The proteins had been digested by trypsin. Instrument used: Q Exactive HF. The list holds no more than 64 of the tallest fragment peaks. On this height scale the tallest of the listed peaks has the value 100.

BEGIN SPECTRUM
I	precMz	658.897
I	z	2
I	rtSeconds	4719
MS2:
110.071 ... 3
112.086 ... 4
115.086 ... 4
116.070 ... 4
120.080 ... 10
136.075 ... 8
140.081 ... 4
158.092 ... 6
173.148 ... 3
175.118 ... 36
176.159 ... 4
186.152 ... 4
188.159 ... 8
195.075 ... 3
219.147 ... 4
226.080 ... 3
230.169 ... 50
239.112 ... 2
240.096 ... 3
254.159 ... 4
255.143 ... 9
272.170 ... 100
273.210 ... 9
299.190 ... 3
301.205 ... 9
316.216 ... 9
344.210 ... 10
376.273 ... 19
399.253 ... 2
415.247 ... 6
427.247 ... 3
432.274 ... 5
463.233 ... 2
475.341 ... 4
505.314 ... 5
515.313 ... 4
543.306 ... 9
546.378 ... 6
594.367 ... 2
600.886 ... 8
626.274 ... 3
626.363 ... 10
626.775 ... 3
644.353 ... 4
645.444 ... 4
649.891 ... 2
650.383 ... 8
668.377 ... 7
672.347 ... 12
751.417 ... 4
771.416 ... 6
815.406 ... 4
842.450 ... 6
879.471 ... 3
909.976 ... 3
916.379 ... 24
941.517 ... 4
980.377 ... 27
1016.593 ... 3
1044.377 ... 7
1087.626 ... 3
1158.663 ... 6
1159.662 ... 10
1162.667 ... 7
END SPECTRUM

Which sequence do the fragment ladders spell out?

At charge 2+, a precursor m/z of 658.897 gives a neutral mass of 1315.779 Da.

The y ladder begins at 19.018 (water plus a proton) and is read from the C-terminus:
y1 376.273: +357.255 = K(+229.16)
y2 475.341: +99.068 = V
y3 546.378: +71.037 = A
y4 645.444: +99.066 = V
y? 1016.593: +371.149 = a stretch of undetermined residues
MH+ - last y ion: 300.19 = A with the terminal +229.16

We read the b series from the N-terminus, starting from a proton (1.007):
b1 301.205: +300.198 = A with the terminal +229.16
b2 415.247: +114.042 = N
b3 543.306: +128.059 = Q
b4 672.347: +129.041 = E
b5 771.416: +99.069 = V
b6 842.450: +71.034 = A
b7 941.517: +99.067 = V
MH+ less water exceeds the last b ion by 357.26, corresponding to K(+229.16)

For the matched peptide, [+229.1629]-ANQEVAVK[+229.1629], the calculated mass is 1315.787 Da.

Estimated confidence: confident
What each peak is: 230.17 -> tag ion, 273.21 -> a1, 301.21 -> b1, 376.27 -> y1, 415.25 -> b2, 475.34 -> y2, 515.31 -> a3, 543.31 -> b3, 546.38 -> y3, 644.35 -> a4, 645.44 -> y4, 649.89 -> precursor-H2O(2+), 650.38 -> precursor-NH3(2+), 672.35 -> b4, 771.42 -> b5, 842.45 -> b6, 941.52 -> b7, 1016.59 -> y7